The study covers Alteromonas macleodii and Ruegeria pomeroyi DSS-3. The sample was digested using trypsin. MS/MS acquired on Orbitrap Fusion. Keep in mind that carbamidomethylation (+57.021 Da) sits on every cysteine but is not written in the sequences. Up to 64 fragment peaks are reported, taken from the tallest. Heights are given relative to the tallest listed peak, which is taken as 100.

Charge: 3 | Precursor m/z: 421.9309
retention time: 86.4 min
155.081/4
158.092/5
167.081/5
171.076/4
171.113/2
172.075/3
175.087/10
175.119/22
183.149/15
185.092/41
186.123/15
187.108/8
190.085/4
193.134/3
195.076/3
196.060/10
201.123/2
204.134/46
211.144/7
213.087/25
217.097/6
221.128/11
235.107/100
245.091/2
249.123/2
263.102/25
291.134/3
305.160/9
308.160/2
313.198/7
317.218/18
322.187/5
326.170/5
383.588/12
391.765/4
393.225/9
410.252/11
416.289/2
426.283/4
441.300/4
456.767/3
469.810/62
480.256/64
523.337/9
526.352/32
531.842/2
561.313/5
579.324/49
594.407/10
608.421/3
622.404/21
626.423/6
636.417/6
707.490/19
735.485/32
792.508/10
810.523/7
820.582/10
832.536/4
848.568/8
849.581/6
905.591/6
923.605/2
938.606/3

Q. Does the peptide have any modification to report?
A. No, none.

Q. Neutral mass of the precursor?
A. M = (m/z − 1.00728) × 3 = 1262.771 Da.

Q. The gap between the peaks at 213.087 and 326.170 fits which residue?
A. The distance between the peaks is 113.083, which fits the residue mass of leucine or isoleucine (L/I), 113.084.

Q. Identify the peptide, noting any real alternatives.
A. DPLGVRPLVLGK (99%)

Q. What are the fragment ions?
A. [(185.092, "a2"), (186.123, "y2-H2O"), (187.108, "y2-NH3"), (195.076, "b2-H2O"), (204.134, "y2"), (213.087, "b2"), (308.160, "b3-H2O"), (313.198, "int(GVR)"), (317.218, "y3"), (326.170, "b3"), (383.588, "y11+++"), (391.765, "y7++"), (410.252, "int(GVRP)"), (416.289, "y4"), (426.283, "int(LGVR)"), (441.300, "y8++"), (469.810, "y9++"), (523.337, "int(PLGVR)"), (526.352, "y10++"), (626.423, "y6"), (938.606, "y9")]